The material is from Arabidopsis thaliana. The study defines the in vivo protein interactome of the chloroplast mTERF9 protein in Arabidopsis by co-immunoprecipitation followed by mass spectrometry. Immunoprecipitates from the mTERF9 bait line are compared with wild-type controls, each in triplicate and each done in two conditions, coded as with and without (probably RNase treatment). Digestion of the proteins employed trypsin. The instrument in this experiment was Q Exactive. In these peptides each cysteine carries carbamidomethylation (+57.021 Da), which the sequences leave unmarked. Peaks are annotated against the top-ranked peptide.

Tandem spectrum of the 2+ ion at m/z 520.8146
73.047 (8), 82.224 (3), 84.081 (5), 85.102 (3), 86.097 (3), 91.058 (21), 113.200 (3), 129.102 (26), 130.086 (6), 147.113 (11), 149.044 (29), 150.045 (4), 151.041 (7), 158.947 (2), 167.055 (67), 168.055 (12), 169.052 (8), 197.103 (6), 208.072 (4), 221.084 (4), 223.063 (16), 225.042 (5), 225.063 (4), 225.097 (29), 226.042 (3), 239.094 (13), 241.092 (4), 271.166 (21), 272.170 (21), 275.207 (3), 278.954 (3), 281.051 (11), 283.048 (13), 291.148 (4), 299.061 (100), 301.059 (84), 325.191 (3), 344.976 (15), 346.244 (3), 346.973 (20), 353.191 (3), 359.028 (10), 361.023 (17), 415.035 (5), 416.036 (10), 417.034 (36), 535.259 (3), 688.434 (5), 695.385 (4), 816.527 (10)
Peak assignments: 147.113 = y1 +K, 275.207 = y2 +K, 346.244 = y3 +A, 688.434 = y6 +QTI, 816.527 = y7 +K, 225.097 = b2 +SH, 353.191 = b3 +K, 695.385 = b6 +QTI, 129.102 = y1-H2O, 130.086 = y1-NH3, 197.103 = a2, 84.081 = imm K-NH3, 86.097 = imm L/I
Peptide: SHKQTIAKK
Certainty: strong, 90%
PTMs: none
Elemental formula: C45H81N15O13
Theoretical neutral mass: 1039.6138 Da
Share of listed intensity explained: 16%
Bond coverage: 5 of 8
Measured neutral mass: 1039.615 Da
Residues the ladder does not order: S1-H2, Q4-I6